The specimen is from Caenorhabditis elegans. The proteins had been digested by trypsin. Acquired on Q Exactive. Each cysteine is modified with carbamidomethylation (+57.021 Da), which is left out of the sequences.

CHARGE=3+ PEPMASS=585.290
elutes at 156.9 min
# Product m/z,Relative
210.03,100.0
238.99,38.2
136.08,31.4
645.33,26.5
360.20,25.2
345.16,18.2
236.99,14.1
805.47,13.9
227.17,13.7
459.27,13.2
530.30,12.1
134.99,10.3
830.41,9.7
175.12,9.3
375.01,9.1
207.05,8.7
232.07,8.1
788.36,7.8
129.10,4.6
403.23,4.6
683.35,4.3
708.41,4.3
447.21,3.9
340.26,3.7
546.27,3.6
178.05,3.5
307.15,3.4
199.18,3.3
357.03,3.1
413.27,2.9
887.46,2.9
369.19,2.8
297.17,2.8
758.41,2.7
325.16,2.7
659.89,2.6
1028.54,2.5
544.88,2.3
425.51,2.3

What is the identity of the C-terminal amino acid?
Arginine, R.

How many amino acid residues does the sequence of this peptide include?
Its length is 16 residues.

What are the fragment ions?
175.12 [y1 +R], 360.20 [y4 +GGA], 459.27 [y5 +V], 530.30 [y6 +A], 645.33 [y7 +D], 758.41 [y8 +I], 887.46 [y9 +E], 232.07 [b2 +AC], 345.16 [b3 +L]

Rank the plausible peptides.
ACLIFFDEIDAVGGAR (99%)